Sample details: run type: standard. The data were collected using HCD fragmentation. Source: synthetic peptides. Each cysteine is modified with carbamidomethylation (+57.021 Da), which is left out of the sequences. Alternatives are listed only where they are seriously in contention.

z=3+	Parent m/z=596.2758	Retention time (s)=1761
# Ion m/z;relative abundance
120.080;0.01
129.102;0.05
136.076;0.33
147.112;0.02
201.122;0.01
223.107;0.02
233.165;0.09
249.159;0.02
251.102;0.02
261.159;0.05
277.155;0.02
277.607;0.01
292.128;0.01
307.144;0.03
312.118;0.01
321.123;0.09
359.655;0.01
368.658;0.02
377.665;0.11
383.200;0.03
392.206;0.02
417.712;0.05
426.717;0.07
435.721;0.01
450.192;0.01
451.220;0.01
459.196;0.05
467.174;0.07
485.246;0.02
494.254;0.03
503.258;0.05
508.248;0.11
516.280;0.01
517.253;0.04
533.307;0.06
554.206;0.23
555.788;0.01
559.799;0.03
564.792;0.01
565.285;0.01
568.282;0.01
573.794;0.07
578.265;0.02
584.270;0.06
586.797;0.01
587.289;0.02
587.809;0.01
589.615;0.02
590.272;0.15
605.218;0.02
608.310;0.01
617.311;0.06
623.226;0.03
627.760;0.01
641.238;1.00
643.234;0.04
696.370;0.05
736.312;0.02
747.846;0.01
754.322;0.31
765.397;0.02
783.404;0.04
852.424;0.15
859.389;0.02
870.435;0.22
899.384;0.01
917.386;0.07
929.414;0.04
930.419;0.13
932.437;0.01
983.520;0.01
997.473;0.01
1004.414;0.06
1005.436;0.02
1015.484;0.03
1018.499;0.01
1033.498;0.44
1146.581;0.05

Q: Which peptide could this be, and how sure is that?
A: KLYQYSSYLSSCCK (confidence 99%)

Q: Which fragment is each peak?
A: 129.102 y1-H2O; 136.076 imm Y; 147.112 y1; 201.122 int(LS); 223.107 int(YS-CO); 249.159 int(LY-CO); 251.102 int(YS); 277.155 int(LY); 277.607 y4 2+; 292.128 int(YQ); 307.144 y2; 312.118 y5-H2O 2+; 321.123 y5 2+; 368.658 y6-H2O 2+; 377.665 y6 2+; 383.200 b6-H2O 2+; 392.206 b6 2+; 426.717 b7-H2O 2+; 435.721 b7 2+; 450.192 y7-H2O 2+; 451.220 int(SSYL); 459.196 y7 2+; 467.174 y3; 508.248 b8-H2O 2+; 516.280 b4-NH3; 517.253 b8 2+; 533.307 b4; 554.206 y4; 564.792 b9-H2O 2+; 565.285 b9-NH3 2+; 573.794 b9 2+; 590.272 parent-H2O 3+; 608.310 b10-H2O 2+; 617.311 b10 2+; 623.226 y5-H2O; 627.760 y10 2+; 641.238 y5; 696.370 b5; 736.312 y6-H2O; 754.322 y6; 765.397 b6-H2O; 783.404 b6; 852.424 b7-H2O; 870.435 b7; 917.386 y7; 1004.414 y8; 1015.484 b8-H2O; 1033.498 b8; 1146.581 b9

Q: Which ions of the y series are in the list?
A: y1, y2, y3, y4, y5, y6, y7, y8 and y10.